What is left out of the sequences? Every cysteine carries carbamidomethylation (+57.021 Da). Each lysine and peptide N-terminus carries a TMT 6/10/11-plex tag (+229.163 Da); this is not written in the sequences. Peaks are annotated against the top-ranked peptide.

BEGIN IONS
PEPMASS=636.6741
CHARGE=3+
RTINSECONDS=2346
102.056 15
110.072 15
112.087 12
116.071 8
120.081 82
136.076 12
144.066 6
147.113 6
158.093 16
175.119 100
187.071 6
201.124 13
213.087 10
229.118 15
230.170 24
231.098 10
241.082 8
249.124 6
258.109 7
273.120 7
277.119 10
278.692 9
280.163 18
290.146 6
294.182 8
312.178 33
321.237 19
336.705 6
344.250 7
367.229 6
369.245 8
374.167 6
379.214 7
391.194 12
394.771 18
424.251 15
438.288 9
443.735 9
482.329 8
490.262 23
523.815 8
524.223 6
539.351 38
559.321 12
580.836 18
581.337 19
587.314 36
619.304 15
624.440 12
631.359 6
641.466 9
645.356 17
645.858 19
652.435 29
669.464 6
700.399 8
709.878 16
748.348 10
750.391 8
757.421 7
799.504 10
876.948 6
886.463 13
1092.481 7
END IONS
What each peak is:
175.119	y1 +R
290.146	y2 +D
391.194	y3 +T
490.262	y4 +V
619.304	y5 +E
748.348	y6 +E
1092.481	y9 +SE(me)N
278.692	b3(2+) +RIG
669.464	b4 +I
523.815	b7(2+) +FSE(me)
580.836	b8(2+) +N
645.356	b9(2+) +E
709.878	b10(2+) +E
158.093	y1-NH3
273.120	y2-NH3
374.167	y3-NH3
482.329	b2-NH3
539.351	b3-NH3
652.435	b4-NH3
799.504	b5-NH3
641.466	a4
201.124	int. VT
213.087	int. SE(me)-H2O
229.118	int. EV
231.098	int. SE(me)
258.109	int. E(me)N
102.056	immonium E
112.087	immonium R-NH3
120.081	immonium F
230.170	tag ion
581.337	b8(2+) 13C
645.858	b9(2+) 13C
Likeliest peptide: RIGIFSE(me)NEEVTDR (fairly confident, 85%)
Modifications: methylation on E7; Monoisotopic mass: 1906.9951 Da; Mass error: +2.8 ppm; Protein: Sarcoplasmic/endoplasmic reticulum calcium ATPase 1 (Atp2a1, Q8R429); Protein positions: 638-651; Taxon: Mus musculus; Order taken from the database: R1-G3, S6-E7

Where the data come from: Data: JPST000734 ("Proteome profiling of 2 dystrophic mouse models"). Sample source (organism): Mus musculus. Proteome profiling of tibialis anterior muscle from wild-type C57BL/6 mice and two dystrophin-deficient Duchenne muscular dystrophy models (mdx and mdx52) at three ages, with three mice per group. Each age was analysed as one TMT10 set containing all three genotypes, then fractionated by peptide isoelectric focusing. Proteins were subjected to digestion with trypsin. The spectra come from Q Exactive, and fragmentation was by HCD.